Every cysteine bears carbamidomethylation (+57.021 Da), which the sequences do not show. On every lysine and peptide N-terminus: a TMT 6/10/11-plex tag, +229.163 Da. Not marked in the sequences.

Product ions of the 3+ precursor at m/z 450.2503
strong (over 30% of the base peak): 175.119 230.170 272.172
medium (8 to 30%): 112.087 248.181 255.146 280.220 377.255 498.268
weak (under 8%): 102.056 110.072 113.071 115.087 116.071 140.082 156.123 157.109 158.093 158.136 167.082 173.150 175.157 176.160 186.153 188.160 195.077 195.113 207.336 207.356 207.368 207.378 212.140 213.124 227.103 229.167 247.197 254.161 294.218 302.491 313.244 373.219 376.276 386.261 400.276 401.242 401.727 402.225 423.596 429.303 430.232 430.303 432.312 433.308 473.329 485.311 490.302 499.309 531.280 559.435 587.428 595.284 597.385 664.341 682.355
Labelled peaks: 175.119 = y1 +R, 272.172 = y2 +P, 498.268 = y4 +PE, 587.428 = b1 +K, 294.218 = b1++, 157.109 = y1-H2O, 158.093 = y1-NH3, 254.161 = y2-H2O, 255.146 = y2-NH3, 664.341 = y6-H3PO4, 377.255 = b3-H3PO4++, 490.302 = b5-H3PO4++, 559.435 = a1, 227.103 = internal-PE, 102.056 = imm E, 112.087 = imm R-NH3, 230.170 = intact tag
First choice: KPS[Phospho]PEPR
Estimated confidence: 70%
Competing matches: none of these, 30%
Precursor neutral mass: 1347.729 Da

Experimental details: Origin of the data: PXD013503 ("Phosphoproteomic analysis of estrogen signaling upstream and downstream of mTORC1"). Species sampled: Homo sapiens. Conditions of this sample: strain: MCF-7; material: cells; mixed conditions: estrogen; estrogen plus rapamycin. Instrument | Q Exactive.